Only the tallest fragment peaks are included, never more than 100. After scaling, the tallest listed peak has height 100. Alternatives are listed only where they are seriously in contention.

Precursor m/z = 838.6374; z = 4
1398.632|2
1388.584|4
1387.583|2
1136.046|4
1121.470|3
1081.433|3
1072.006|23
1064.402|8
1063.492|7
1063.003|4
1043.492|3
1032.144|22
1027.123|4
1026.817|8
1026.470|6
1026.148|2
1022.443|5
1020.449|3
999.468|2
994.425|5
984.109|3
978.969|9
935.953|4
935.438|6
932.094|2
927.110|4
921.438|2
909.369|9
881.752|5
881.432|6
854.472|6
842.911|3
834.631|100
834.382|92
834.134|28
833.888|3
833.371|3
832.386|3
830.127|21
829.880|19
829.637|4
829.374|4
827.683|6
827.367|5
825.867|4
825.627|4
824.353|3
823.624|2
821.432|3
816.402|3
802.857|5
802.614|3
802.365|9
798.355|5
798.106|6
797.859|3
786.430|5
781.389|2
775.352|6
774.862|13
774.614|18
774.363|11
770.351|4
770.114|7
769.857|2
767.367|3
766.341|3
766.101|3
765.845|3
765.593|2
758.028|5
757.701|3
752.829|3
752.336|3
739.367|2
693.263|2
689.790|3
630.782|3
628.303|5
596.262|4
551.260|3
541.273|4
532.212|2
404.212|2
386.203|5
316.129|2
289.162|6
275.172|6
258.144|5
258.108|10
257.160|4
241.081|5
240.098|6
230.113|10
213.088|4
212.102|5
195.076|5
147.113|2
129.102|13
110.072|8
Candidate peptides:
  QEPW[Dioxidation]HGENAKGESGQSTNREQDLLSHEQK - 0.85
  another sequence or form - 0.15
Elemental formula: C137H211N45O54
Mass error: +1.7 ppm
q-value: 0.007
Precursor neutral mass: 3350.520 Da
Peak annotations: precursor-NH3++++ isotope = 834.631, precursor-NH3++++ = 834.382, precursor-H2O++++ = 834.134, y19++ = 1072.006, y27+++ = 1032.144, y27++++ isotope = 774.614, y1-H2O = 129.102, y27++++ 2nd isotope = 774.862, y27++++ = 774.363, a2 = 230.113, b2 = 258.108, y17++ = 978.969, b9-NH3 = 1064.402, imm(H) = 110.072, y19-NH3++ = 1063.492, b27+++ = 1026.470, y24+++ = 881.432, y7 = 854.472, y2 = 275.172, y16++ = 935.438, b2-H2O = 240.098, y2-NH3 = 258.144, y3-H2O = 386.203, y5 = 628.303, b2-NH3 = 241.081, y25+++ = 927.110, y20++ = 1136.046, y4 = 541.273, b10-H2O++ = 596.262, y2-H2O = 257.160, y19-H2O++ = 1063.003, b22+++ = 833.371, y18++ = 1043.492, b9 = 1081.433, y14++ = 842.911, b12-NH3++ = 689.790, b20+++ = 752.336, y20+++ = 757.701, y3 = 404.212, y21+++ = 781.389, b5-NH3 = 693.263, internal PW[Dioxidation] = 316.129, y1 = 147.113, b9-H2O++ = 532.212

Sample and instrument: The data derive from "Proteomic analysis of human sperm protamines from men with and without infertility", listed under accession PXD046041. This sample is of Homo sapiens origin. Hypotonic sperm lysis, reduction/alkylation, HCl acid extraction and TCA precipitation of protamines; SDS-PAGE protamine 1/2 bands digested with trypsin, chymotrypsin or elastase; nanoLC C18 30 min gradient, Orbitrap Fusion Lumos data-dependent MS/MS. The sample: material: sperm; extract: acid-extracted protamines, gel bands of protamine 1 and 2. Proteolysis was carried out with trypsin. The experiment used Orbitrap Fusion Lumos as its mass spectrometer.